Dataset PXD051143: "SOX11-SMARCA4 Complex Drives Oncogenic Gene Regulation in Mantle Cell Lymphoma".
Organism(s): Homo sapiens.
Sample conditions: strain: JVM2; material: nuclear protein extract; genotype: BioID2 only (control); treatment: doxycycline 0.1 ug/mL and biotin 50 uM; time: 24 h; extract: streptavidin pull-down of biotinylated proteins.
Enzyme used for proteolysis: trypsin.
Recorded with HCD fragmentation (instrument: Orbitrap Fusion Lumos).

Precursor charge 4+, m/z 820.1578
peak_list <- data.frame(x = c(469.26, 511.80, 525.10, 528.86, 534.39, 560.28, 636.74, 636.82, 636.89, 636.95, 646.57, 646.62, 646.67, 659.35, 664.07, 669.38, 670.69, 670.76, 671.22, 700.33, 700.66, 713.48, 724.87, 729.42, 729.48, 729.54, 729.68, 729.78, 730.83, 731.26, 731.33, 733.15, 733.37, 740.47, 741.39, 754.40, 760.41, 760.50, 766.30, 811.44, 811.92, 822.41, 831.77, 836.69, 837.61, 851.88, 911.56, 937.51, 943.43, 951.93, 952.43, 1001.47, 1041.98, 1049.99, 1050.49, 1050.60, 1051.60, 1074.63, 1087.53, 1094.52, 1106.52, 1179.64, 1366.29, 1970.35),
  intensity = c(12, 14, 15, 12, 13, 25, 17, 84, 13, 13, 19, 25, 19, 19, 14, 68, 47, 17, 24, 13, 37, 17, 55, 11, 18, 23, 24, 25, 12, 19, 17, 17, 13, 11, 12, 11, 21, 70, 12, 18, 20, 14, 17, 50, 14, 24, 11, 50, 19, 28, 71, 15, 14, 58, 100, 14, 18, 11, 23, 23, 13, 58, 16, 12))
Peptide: LDQDRLPVIEPVSINEENEGFEHNTQVR
Chance of being right: 90%
Modifications: none | Precursor mass error: +0.3 ppm | Bonds covered: 9 of 27 | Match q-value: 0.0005 | Organism: Homo sapiens | Measured neutral mass: 3276.602 Da | Residues the ladder does not order: L1-L6, P7-V8, S13-I14, N15-E19, G20-E22, H23-R28
Explained peaks: y6 (754.40), y9 (1087.53), y14^2 (851.88), y16^2 (951.93), y17^2 (1001.47), y18^2 (1049.99), y18^3 (700.33), b6 (741.39), b8 (937.51), b8^2 (469.26), b9 (1050.60), b10 (1179.64), y18^2 isotope (1050.49), b9 isotope (1051.60)